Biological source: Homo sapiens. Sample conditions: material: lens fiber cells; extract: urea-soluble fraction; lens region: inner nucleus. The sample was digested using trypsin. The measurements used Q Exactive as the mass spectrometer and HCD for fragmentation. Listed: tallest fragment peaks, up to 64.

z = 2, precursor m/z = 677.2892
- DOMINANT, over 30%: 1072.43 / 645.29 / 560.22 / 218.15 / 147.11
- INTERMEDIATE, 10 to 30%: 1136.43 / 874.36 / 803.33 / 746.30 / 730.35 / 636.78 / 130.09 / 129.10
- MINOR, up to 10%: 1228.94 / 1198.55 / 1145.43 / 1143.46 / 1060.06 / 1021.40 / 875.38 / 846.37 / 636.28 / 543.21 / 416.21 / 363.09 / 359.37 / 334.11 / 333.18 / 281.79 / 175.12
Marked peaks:
147.11 → y1
218.15 → y2
333.18 → y3
560.22 → b4
746.30 → b5
803.33 → b6
874.36 → b7
1021.40 → b8
1136.43 → b9
129.10 → y1-H2O
130.09 → y1-NH3
416.21 → y4-CH4SO
730.35 → y7-CH4SO
1072.43 → b9-CH4SO
1143.46 → b10-CH4SO
846.37 → a7
645.29 → parent-CH4SO++
334.11 → internal-AM(+15.99)D
Best hit: RC(+57.02)QDWGAM(+15.99)DAK (prob. 0.99)
PTMs: carbamidomethylation on C2 and oxidation on M8
Molecular formula: C54H84N18O19S2
Error: +2.7 ppm
Cleavages seen: 7 of 10
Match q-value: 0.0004
From protein: Gamma-crystallin C (CRYGC, P07315)